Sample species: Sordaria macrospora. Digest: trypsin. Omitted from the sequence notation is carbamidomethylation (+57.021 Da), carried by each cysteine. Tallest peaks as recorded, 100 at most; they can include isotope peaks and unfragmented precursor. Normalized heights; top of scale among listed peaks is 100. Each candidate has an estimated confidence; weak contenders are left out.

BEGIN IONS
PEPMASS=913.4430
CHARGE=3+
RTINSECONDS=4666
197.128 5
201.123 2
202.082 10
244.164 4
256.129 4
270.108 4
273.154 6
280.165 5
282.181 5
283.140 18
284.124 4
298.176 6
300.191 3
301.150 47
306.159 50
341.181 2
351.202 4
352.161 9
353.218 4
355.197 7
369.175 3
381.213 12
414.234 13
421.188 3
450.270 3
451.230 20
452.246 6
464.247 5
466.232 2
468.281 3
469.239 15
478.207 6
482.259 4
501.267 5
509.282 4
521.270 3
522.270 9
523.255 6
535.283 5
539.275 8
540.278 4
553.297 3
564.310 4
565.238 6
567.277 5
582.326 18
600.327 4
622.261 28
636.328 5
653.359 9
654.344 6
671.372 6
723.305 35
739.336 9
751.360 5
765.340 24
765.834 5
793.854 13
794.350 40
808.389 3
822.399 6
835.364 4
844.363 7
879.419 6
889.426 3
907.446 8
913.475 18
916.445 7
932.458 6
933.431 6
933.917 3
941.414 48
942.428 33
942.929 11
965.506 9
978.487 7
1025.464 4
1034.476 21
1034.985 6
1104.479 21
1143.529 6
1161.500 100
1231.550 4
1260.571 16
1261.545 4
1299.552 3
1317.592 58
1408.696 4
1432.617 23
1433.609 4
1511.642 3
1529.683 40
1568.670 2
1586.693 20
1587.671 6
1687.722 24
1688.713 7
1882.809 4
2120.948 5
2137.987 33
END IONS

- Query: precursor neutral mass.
  By the relation M = (m/z − 1.00728) × 3, M is 2737.307 Da.

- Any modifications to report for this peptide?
  Yes. To be listed: deamidation on N15.

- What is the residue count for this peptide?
  The peptide is 28 residues long.

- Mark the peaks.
  197.128 [int(PV)], 201.123 [int(IS)], 202.082 [b2+], 256.129 [int(APS)], 270.108 [int(GPN(+0.98))], 273.154 [a3+], 280.165 [int(PVT-H2O)], 282.181 [int(SVI-H2O)], 283.140 [b3-H2O+], 284.124 [b3-NH3+], 298.176 [int(PVT)], 300.191 [int(SVI)], 301.150 [b3+], 306.159 [y2+], 355.197 [int(SVAP)], 369.175 [int(PN(+0.98)GV)], 381.213 [int(PSPV)], 414.234 [b4+], 421.188 [y3+], 478.207 [y4+], 482.259 [int(PSPVT)], 501.267 [b5+], 565.238 [y5+], 567.277 [int(PVTGPN(+0.98))], 582.326 [b6-H2O+], 600.327 [b6+], 622.261 [y6+], 653.359 [b7-H2O+], 654.344 [b7-NH3+], 671.372 [b7+], 723.305 [y7+], 765.340 [y15++], 765.834 [y15++ 13C], 793.854 [y16++], 794.350 [y8+], 835.364 [y17-H2O++], 844.363 [y17++], 907.446 [prec-H2O+++], 933.431 [y19-H2O++], 933.917 [y19-NH3++], 941.414 [y9+], 1025.464 [y21-H2O++], 1034.476 [y21++], 1034.985 [y21++ 13C], 1104.479 [y10+], 1161.500 [y11+], 1260.571 [y12+], 1317.592 [y13+], 1432.617 [y14+], 1433.609 [y14+ 13C], 1511.642 [y15-H2O+], 1529.683 [y15+], 1568.670 [y16-H2O+], 1586.693 [y16+], 1687.722 [y17+], 1688.713 [y17+ 13C], 2120.948 [y22-H2O+]

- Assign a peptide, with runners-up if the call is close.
  NSVISVAPSPVTGPN(+0.98)GVGYFATGSGDMR (prob. 0.99)

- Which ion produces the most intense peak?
  At m/z 1161.500 the ion is y11+, which denotes the last 11 residues (GYFATGSGDMR), charge 1+.

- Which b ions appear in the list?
  b2, b3, b4, b5, b6 and b7.

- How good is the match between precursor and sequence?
  The deviation from the calculated m/z of 913.4412 is +2.0 ppm.